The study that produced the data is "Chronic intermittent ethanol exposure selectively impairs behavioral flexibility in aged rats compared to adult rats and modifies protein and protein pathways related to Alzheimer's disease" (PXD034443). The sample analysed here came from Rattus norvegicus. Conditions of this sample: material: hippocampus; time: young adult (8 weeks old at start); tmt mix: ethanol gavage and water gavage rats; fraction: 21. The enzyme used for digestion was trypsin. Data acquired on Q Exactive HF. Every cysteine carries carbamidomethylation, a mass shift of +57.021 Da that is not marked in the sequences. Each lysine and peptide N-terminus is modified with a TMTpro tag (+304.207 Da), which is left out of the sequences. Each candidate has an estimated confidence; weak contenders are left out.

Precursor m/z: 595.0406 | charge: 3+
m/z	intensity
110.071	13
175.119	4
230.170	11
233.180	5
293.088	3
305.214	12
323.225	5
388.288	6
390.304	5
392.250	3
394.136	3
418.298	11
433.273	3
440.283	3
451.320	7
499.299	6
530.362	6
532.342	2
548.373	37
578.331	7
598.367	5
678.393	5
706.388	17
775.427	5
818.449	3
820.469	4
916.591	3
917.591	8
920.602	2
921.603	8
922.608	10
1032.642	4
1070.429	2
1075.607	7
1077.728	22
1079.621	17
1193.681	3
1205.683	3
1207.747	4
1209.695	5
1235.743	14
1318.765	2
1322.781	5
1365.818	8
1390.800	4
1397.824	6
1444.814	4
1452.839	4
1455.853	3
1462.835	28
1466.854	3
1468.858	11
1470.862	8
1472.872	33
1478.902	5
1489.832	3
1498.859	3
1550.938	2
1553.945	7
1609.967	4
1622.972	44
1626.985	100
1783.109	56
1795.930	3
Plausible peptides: {"LCQPKPK": 0.98}
Elemental formula: C62[13C]21H142N14[15N]6O19S
Precursor mass error: -0.4 ppm
Backbone bonds with an ion: 5 of 6
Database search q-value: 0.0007
Measured neutral mass: 1782.100 Da
Order taken from the database: P4-K5
Ion assignments:
305.214  tag ion
390.304  a(1)
418.298  b(1)
451.320  y(1)
530.362  y(2)-H2O
548.373  y(2)
578.331  b(2)
678.393  a(3)
706.388  b(3)
818.449  CQPK internal
1077.728  y(4)
1207.747  a(5)
1235.743  b(5)
1365.818  y(6)
1783.109  parent